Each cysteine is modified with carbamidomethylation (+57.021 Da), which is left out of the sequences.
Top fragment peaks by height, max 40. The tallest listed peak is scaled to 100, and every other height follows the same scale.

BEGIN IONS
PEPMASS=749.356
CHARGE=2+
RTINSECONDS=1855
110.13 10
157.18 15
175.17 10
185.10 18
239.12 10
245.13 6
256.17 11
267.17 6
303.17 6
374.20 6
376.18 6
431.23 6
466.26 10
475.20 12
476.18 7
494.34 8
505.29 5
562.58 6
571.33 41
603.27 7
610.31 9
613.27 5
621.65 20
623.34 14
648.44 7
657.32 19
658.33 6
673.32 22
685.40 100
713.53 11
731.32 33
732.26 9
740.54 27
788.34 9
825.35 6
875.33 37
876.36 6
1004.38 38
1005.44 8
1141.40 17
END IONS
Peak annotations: y1+ (175.17); y2+ (303.17); y3+ (431.23); y5+ (673.32); y6+ (788.34); y7+ (875.33); y8+ (1004.38); y9+ (1141.40); y9++ (571.33); y10++ (621.65); y11++ (657.32); b2+ (185.10); b3+ (256.17); b5+ (494.34); b6+ (623.34); b8+ (825.35); y11-H2O++ (648.44); b3-NH3+ (239.12); a5+ (466.26); a2+ or y1-H2O+ (157.18); parent-H2O++ (740.54); Imm-H (110.13); y7+ isotope (876.36); y8+ isotope (1005.44)
Potential peptides:
1. ALATHESDNQQQR | 0.99
Explained intensity: 61% | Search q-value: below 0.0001 | Measured neutral mass: 1496.697 Da | Order not fixed by the main ion series: A1-L2, N9-Q10

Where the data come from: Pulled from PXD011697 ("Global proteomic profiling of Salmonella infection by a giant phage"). The origin of the sample is Salmonella phage SPN3US. Conditions of this sample: material: cells; medium: M9CA medium with glucose. Peptides were generated by digestion with trypsin. The mass spectrometer used for acquisition was Orbitrap Fusion Lumos. Fragment m/z values are accurate only to about 0.5.